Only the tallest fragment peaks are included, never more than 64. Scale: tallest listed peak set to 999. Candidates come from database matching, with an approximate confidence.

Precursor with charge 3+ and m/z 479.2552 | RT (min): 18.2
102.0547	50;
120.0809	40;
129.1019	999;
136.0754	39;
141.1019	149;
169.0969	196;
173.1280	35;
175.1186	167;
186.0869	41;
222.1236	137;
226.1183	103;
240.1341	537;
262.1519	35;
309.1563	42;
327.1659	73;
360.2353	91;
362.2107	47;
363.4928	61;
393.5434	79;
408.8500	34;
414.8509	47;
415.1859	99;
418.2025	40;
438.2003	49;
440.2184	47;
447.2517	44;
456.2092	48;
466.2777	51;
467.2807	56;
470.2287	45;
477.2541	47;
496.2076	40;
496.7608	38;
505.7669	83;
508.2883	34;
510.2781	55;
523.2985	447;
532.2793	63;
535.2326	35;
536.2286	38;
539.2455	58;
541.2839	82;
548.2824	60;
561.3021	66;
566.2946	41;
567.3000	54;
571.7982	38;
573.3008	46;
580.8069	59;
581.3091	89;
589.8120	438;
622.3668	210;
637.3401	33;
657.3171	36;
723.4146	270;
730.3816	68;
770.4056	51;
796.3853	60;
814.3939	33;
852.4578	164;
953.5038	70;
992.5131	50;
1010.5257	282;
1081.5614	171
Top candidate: EKPAGTETVYK(cam)R
Posterior probability: 0.90
Runners-up: none close
PTMs: carbamidomethylation on K11
Theoretical neutral mass: 1434.7467 Da
Precursor error: -2.0 ppm
Share of listed intensity explained: 59%
Backbone bonds with an ion: 10 of 11
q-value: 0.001
Precursor neutral mass: 1434.744 Da
Explained peaks: 102.0547 [a1], 136.0754 [immonium Y], 169.0969 [b3-H2O(2+)], 175.1186 [y1], 226.1183 [PAG internal], 240.1341 [b2-H2O], 262.1519 [y3(2+)], 327.1659 [PAGT internal], 360.2353 [y2], 362.2107 [y5(2+)], 393.5434 [y10(3+)], 456.2092 [PAGTE internal], 477.2541 [y7(2+)], 496.7608 [y8-H2O(2+)], 505.7669 [y8(2+)], 523.2985 [y3], 532.2793 [y9-H2O(2+)], 541.2839 [y9(2+)], 566.2946 [b6-H2O], 580.8069 [y10-H2O(2+)], 589.8120 [y10(2+)], 622.3668 [y4], 723.4146 [y5], 796.3853 [b8-H2O], 814.3939 [b8], 852.4578 [y6], 953.5038 [y7], 992.5131 [y8-H2O], 1010.5257 [y8], 1081.5614 [y9]

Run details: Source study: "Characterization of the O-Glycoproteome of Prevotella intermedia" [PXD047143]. The material is from Prevotella intermedia ATCC 25611 = DSM 20706. The sample: strain: ATCC 25611. Proteins were digested with trypsin. MS instrument: Orbitrap Fusion Lumos.